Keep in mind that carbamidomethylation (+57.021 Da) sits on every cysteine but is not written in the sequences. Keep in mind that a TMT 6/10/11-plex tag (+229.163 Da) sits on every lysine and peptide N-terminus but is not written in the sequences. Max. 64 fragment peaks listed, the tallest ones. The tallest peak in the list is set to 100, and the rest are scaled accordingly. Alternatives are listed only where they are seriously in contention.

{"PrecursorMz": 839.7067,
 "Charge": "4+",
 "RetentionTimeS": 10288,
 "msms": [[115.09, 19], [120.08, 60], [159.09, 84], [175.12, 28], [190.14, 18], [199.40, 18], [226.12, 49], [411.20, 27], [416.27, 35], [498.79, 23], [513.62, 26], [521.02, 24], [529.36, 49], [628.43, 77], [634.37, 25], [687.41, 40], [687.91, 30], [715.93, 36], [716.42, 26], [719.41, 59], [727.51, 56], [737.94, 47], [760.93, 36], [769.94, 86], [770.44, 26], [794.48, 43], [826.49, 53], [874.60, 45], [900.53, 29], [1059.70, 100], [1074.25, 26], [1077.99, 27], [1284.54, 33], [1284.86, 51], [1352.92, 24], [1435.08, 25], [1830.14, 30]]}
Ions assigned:
y1 175.12
y4 416.27
y5 529.36
y6 628.43
y7 727.51
y8 874.60
y10 1059.70
y12 1284.86
b4^2+ 498.79
b8^2+ 719.41
b9^2+ 769.94
b10^2+ 826.49
imm. F 120.08
imm. W 159.09
Peptide call: M[Oxidation]FDKQQANTIFWSPQGQFVVLAGLR
Estimated confidence: 0.99
PTMs: oxidation on M1
Error: +0.7 ppm
Share of listed intensity explained: 54%
Protein: Eukaryotic translation initiation factor 3 subunit B (Eif3b, Q8JZQ9)
Neutral mass: 3354.798 Da

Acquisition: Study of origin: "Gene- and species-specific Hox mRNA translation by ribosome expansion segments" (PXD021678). Sample origin: Mus musculus. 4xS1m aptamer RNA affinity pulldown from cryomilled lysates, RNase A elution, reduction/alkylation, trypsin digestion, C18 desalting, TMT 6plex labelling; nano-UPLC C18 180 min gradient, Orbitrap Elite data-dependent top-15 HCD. Experimental condition: strain: FVB; material: embryo lysate; time: embryonic day 11.5; extract: 4xS1m aptamer RNA pulldown, RNase A eluate. Digested with trypsin. Data were collected with HCD fragmentation on LTQ Orbitrap Elite. Fragment m/z values are accurate only to about 0.5.